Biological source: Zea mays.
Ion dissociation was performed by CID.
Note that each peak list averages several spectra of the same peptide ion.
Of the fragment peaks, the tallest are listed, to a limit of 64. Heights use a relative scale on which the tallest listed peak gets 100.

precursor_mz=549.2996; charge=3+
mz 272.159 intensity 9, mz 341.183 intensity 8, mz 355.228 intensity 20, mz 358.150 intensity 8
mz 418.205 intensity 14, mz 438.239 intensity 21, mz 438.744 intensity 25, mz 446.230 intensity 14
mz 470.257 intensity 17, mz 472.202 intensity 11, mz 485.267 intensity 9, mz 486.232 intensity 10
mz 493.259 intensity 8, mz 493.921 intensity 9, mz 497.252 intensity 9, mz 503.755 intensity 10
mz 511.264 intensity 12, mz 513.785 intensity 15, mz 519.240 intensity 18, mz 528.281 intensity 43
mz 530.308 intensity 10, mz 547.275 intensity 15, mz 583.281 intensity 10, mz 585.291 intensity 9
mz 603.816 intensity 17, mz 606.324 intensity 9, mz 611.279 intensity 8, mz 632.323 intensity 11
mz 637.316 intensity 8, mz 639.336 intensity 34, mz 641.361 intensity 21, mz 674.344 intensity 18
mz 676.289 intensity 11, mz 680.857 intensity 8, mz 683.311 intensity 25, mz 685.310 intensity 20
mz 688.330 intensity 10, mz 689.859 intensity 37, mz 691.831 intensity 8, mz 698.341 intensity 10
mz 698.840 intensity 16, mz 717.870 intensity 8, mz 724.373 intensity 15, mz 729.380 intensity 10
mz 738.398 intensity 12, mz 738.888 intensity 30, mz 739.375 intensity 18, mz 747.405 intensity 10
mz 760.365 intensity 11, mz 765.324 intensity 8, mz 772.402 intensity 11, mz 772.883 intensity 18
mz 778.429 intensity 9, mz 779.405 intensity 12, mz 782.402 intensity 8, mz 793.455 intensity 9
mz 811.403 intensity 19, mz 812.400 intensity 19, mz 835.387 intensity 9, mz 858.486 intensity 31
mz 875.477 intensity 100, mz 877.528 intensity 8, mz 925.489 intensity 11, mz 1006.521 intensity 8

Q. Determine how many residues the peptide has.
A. 16 residues long.

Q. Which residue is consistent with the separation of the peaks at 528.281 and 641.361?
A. Spacing 113.080 -> leucine or isoleucine (L/I), residue mass 113.084.

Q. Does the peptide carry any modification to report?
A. Modifications to report: none.

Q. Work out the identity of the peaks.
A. y5 at 528.281 | y6 +L at 641.361 | y7 +H at 778.429 | y8 +P at 875.477 | y8^2 at 438.239 | y9 +M at 1006.521 | y9^2 at 503.755 | y10^2 +S at 547.275 | y11^2 +L at 603.816 | y12^2 +A at 639.336 | y13^2 +T at 689.859 | y14^2 +P at 738.398 | y5-NH3 at 511.264 | y13-H2O^2 at 680.857 | y14-H2O^2 at 729.380 | y15-NH3^2 at 779.405 | internal-ALS at 272.159 | internal-PTALS at 470.257

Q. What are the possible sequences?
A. AVPTALSMPHLPQGAR
Estimated probability: 0.99